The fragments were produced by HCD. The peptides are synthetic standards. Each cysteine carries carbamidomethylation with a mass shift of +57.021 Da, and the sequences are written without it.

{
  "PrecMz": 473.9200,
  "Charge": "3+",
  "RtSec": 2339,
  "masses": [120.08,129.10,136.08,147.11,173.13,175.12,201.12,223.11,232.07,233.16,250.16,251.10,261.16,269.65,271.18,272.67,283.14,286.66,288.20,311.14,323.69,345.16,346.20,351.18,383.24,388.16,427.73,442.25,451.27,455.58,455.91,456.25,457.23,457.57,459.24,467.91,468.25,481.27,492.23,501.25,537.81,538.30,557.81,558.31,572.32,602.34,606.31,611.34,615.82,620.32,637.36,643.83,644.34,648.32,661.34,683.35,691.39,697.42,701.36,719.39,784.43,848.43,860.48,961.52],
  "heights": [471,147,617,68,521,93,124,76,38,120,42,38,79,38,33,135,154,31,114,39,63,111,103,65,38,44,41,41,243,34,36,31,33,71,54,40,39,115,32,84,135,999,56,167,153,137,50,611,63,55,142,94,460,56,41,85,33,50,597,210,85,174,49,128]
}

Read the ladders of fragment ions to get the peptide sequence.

The precursor, m/z 473.9200 with charge state 3+, has neutral mass 1418.738 Da.

y ladder, read from the C-terminal end, beginning with water plus a proton (19.018):
y1 175.12: +156.10 = R
y2 288.20: +113.08 = L/I
y3 451.27: +163.07 = Y
y4 538.30: +87.03 = S
y5 701.36: +163.06 = Y
y6 848.43: +147.07 = F
y7 961.52: +113.09 = L/I
Delta (MH+ - last y): 458.23 = an unread stretch

We read the b series from the N-terminus, starting from a proton (1.007):
b(n) 459.24: +458.23 = an unread stretch
b(n) 572.32: +113.08 = L/I
b(n) 719.39: +147.07 = F

From these steps alone: (458.23 Da)LFYSYLR. I and L are not distinguished.

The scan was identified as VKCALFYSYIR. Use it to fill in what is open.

- VKC[+57.0215]A: calculated 458.231, observed 458.23
The peptide's calculated mass is 1418.738 Da.

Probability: 99%
Annotated peaks: [(120.08, "imm(F)"), (136.08, "imm(Y)"), (175.12, "y(1)"), (223.11, "int(YS-CO)"), (232.07, "int(CA)"), (233.16, "int(LF-CO)"), (251.10, "int(YS)"), (261.16, "int(LF)"), (269.65, "y(4)++"), (271.18, "y(2)-NH3"), (283.14, "int(FY-CO)"), (286.66, "b(5)++"), (288.20, "y(2)"), (311.14, "int(FY)"), (345.16, "int(CAL)"), (351.18, "y(5)++"), (451.27, "y(3)"), (459.24, "b(4)"), (468.25, "parent-NH3+++"), (492.23, "int(CALF)"), (538.30, "y(4)"), (572.32, "b(5)"), (683.35, "y(5)-H2O"), (701.36, "y(5)"), (719.39, "b(6)"), (848.43, "y(6)"), (961.52, "y(7)")]